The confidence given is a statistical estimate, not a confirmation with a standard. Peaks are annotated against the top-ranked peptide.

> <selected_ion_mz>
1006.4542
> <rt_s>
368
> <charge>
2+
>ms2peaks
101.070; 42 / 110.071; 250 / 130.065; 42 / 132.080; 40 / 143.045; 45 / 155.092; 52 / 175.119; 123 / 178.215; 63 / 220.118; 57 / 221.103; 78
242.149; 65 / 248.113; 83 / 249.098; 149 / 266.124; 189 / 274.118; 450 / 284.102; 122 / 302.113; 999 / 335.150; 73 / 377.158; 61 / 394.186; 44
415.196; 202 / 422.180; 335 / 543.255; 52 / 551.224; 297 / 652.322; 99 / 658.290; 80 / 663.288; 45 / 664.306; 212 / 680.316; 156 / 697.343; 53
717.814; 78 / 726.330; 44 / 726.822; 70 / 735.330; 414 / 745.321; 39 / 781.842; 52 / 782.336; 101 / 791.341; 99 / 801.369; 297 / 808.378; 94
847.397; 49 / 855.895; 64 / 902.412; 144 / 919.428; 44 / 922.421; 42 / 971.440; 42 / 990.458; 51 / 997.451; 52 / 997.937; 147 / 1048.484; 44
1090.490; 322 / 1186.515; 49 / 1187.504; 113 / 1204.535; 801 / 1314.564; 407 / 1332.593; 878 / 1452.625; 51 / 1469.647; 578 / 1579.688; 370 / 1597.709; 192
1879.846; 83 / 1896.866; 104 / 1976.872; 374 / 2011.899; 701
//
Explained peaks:
mz,ion
101.07,immonium Q
110.07,immonium H
175.12,y1+
242.15,internal-IQ
266.12,internal-QH
274.12,a2+
284.10,b2-H2O+
302.11,b2+
335.15,y2+
415.20,b3+
422.18,y3+
543.26,b4+
551.22,y4+
652.32,a5+
658.29,y11-NH3++
663.29,b5-NH3+
664.31,y5+
680.32,b5+
726.33,y12-H2O++
726.82,y12-NH3++
735.33,y12++
791.34,b6-NH3+
801.37,y6+
808.38,b6+
855.90,y14++
902.41,y7+
922.42,b7+
971.44,y8-H2O+
997.45,precursor-H2O++
997.94,precursor-NH3++
1090.49,y9+
1186.52,y10-H2O+
1187.50,y10-NH3+
1204.54,y10+
1332.59,y11+
1452.63,y12-NH3+
1469.65,y12+
1579.69,y13-H2O+
1597.71,y13+
1879.85,y15-NH3+
1896.87,y15+
2011.90,precursor+
Candidate sequences:
- DWIQHQNTSTHIESC(+57.02)R	0.99
Modifications: carbamidomethylation on C15
Formula: C83H126N28O29S
Intensity explained: 83%
Observed mass: 2010.894 Da

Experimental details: Proteolysis was carried out with trypsin. Instrument | Orbitrap Fusion Lumos.